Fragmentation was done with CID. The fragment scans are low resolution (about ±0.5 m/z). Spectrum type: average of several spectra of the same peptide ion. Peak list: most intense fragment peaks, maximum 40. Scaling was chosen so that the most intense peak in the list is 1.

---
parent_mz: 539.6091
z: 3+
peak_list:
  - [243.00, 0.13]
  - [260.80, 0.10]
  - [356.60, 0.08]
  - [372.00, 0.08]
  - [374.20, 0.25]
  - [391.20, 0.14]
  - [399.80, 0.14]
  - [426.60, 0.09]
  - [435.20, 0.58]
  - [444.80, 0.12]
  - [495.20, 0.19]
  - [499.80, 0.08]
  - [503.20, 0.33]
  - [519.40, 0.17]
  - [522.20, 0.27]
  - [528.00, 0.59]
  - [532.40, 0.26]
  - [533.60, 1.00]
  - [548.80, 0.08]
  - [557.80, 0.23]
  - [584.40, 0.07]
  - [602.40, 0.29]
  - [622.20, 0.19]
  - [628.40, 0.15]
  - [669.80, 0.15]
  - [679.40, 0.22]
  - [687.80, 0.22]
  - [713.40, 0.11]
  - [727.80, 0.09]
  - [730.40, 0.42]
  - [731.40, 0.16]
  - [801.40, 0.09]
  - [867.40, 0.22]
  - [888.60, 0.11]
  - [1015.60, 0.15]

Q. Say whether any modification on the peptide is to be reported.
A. No, none.

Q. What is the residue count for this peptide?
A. Residue count: 16.

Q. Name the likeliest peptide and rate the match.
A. LEEAGGATSAQVELNK 0.99

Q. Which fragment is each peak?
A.
* 533.60 = precursor-H2O^3+
* 435.20 = b10-H2O^2+
* 730.40 = y6
* 503.20 = y4
* 602.40 = y5
* 374.20 = y3
* 557.80 = b12^2+
* 687.80 = y14^2+
* 495.20 = y9^2+
* 622.20 = b13^2+
* 731.40 = y6 13C
* 669.80 = b14-H2O^2+
* 628.40 = b7
* 1015.60 = b11
* 399.80 = b9-H2O^2+
* 243.00 = b2 or y2-H2O
* 713.40 = y6-NH3
* 888.60 = y8
* 801.40 = y7
* 372.00 = b3
* 548.80 = b12-H2O^2+
* 584.40 = y5-H2O

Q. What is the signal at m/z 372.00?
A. m/z 372.00 corresponds to b3, i.e. the first 3 residues (LEE), charge 1+.

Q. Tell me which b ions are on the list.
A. b3, b7, b11, b12 and b13.